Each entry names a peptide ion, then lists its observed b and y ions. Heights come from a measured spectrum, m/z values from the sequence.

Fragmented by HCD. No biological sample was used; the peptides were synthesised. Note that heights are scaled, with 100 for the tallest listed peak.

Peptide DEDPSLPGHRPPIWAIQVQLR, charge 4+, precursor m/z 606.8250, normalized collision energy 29
884.510, 100 [y15^2]
689.065, 44 [y18^3]
245.077, 37 [b2]
643.389, 37 [y5]
515.330, 34 [y4]
834.910, 32 [b15^2]
727.408, 23 [y19^3]
416.262, 20 [y3]
175.119, 19 [y1]
590.009, 19 [y15^3]
360.104, 14 [b3]
756.473, 13 [y6]
706.352, 9 [b13^2]
891.452, 8 [b16^2]
984.568, 7 [y17^2]
1013.589, 7 [y8]
827.510, 7 [y7]
955.481, 7 [b17^2]
378.740, 6 [y6^2]
594.637, 6 [b16^3]
799.392, 5 [b14^2]
288.203, 5 [y2]
637.323, 4 [b17^3]

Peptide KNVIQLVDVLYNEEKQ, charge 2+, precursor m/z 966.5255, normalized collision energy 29
147.076, 100 [y1]
275.171, 51 [y2]
795.509, 39 [b7]
923.447, 39 [y7]
342.214, 37 [b3]
1137.542, 37 [y9]
647.299, 35 [y5]
810.363, 33 [y6]
902.478, 33 [y15^2]
455.298, 33 [b4]
404.214, 31 [y3]
1009.604, 29 [b9]
1122.688, 29 [b10]
893.491, 29 [b15^2]
910.536, 27 [b8]
1236.611, 27 [y10]
583.356, 19 [b5]
533.257, 18 [y4]
1022.515, 17 [y8]
696.440, 16 [b6]
1477.753, 15 [y12]
1349.695, 14 [y11]
243.145, 12 [b2]

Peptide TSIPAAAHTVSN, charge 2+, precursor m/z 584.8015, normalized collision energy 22
434.220, 100 [y9^2]
867.432, 63 [y9]
490.762, 17 [y10^2]
302.171, 12 [b3]
189.087, 10 [b2]
220.093, 9 [y2]
133.061, 4 [y1]
949.510, 3 [b10]
770.379, 3 [y8]
628.305, 2 [y6]
699.342, 2 [y7]
980.516, 2 [y10]
1036.542, 2 [b11]
557.268, 1 [y5]
399.224, 1 [b4]
518.775, 1 [b11^2]
470.261, 1 [b5]
420.209, 1 [y4]
541.298, 1 [b6]
475.259, 1 [b10^2]
319.161, 1 [y3]
749.394, 1 [b8]
612.335, 1 [b7]
1067.548, 1 [y11]
534.278, 1 [y11^2]
385.693, 1 [y8^2]

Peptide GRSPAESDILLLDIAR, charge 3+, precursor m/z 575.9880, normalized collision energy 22
587.351, 100 [y5]
570.306, 95 [b11^2]
513.764, 86 [b10^2]
474.267, 60 [y4]
700.435, 53 [y6]
457.222, 48 [b9^2]
913.437, 23 [b9]
1026.521, 22 [b10]
626.848, 17 [b12^2]
684.362, 16 [b13^2]
359.240, 11 [y3]
175.119, 11 [y1]
813.519, 9 [y7]
350.721, 8 [y6^2]
407.263, 7 [y7^2]
740.904, 7 [b14^2]
246.156, 6 [y2]
1139.605, 5 [b11]
294.179, 5 [y5^2]

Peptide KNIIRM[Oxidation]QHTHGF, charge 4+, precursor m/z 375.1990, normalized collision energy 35
166.086, 100 [y1]
223.108, 43 [y2]
360.167, 24 [y3]
461.214, 19 [y4]
571.780, 18 [y9^2]
519.287, 13 [b8^2]
299.640, 6 [y5^2]
419.217, 6 [y10^3]
598.273, 5 [y5]
628.322, 4 [y10^2]
515.238, 4 [y8^2]
356.229, 4 [b3]
381.522, 3 [y9^3]
243.145, 2 [b2]
386.729, 2 [b6^2]
450.758, 2 [b7^2]
569.811, 2 [b9^2]
343.828, 1 [y8^3]
313.211, 1 [b5^2]

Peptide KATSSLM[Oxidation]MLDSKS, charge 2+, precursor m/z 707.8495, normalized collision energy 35
321.177, 100 [y3]
234.145, 89 [y2]
200.139, 61 [b2]
436.204, 55 [y4]
680.328, 47 [y6]
588.335, 43 [b6]
735.371, 41 [b7]
866.411, 37 [b8]
1094.522, 37 [b10]
549.288, 27 [y5]
368.189, 20 [b7^2]
1215.560, 20 [y11]
301.187, 20 [b3]
979.495, 17 [b9]
1027.480, 17 [y9]
388.219, 16 [b4]
475.251, 14 [b5]
1181.554, 14 [b11]
1114.512, 13 [y10]
827.364, 13 [y7]
1286.597, 12 [y12]
591.281, 11 [b11^2]
106.050, 8 [y1]
655.328, 5 [b12^2]
940.448, 5 [y8]
433.709, 4 [b8^2]

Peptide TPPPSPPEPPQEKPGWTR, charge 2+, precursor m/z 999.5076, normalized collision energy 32
900.446, 100 [b9]
900.457, 100 [y16^2]
759.889, 48 [y13^2]
1195.622, 35 [y10]
1518.770, 26 [y13]
1799.907, 23 [y16]
948.984, 22 [y17^2]
1702.855, 16 [y15]
199.108, 14 [b2]
616.320, 12 [y5]
598.315, 11 [y10^2]
1421.717, 11 [y12]
803.393, 7 [b8]
803.405, 7 [y14^2]
296.160, 7 [b3]
480.245, 6 [b5]
1605.802, 6 [y14]
851.931, 6 [y15^2]
744.415, 5 [y6]
1098.569, 3 [y9]
175.119, 3 [y1]
577.298, 3 [b6]
711.362, 2 [y12^2]
873.458, 1 [y7]
1382.695, 1 [b13]

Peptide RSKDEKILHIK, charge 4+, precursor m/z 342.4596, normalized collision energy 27
487.262, 100 [b4]
244.135, 84 [b4^2]
244.140, 84 [b2]
147.113, 81 [y1]
369.880, 70 [b9^3]
372.704, 62 [b6^2]
554.317, 56 [b9^2]
260.197, 48 [y2]
397.256, 47 [y3]
199.132, 45 [y3^2]
372.235, 34 [b3]
510.340, 32 [y4]
294.192, 25 [y7^3]
332.534, 24 [y8^3]

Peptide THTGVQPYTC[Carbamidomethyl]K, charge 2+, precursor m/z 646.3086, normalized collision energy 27
239.114, 100 [b2]
1053.503, 98 [y9]
668.307, 44 [y5]
952.456, 43 [y8]
595.785, 25 [y10^2]
624.310, 23 [b6]
340.162, 21 [b3]
307.143, 13 [y2]
496.251, 13 [b5]
408.191, 11 [y3]
796.366, 10 [y6]
985.474, 5 [b9]
895.434, 5 [y7]
884.426, 5 [b8]
147.113, 4 [y1]
397.183, 3 [b4]
1145.504, 3 [b10]
571.254, 2 [y4]
527.255, 1 [y9^2]
361.185, 1 [b7^2]

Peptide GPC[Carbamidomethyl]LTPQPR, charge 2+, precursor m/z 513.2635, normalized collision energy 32
497.283, 100 [y4]
598.331, 79 [y5]
711.415, 66 [y6]
315.112, 56 [b3]
871.445, 45 [y7]
428.196, 34 [b4]
155.081, 34 [b2]
484.753, 22 [y8^2]
272.172, 18 [y2]
175.119, 15 [y1]
529.244, 7 [b5]
436.226, 5 [y7^2]

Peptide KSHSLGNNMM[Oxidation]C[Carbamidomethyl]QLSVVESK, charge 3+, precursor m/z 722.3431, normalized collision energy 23
234.145, 100 [y2]
648.356, 56 [y6]
759.337, 55 [b13^2]
702.794, 53 [b12^2]
638.765, 52 [b11^2]
1049.530, 46 [y9]
761.440, 43 [y7]
889.499, 40 [y8]
558.750, 36 [b10^2]
363.187, 26 [y3]
852.387, 26 [b15^2]
462.256, 24 [y4]
802.853, 23 [b14^2]
901.921, 23 [b16^2]
561.324, 13 [y5]
806.860, 13 [y14^2]
216.134, 12 [b2]
147.113, 10 [y1]
485.232, 9 [b9^2]
419.712, 8 [b8^2]
353.193, 8 [b3]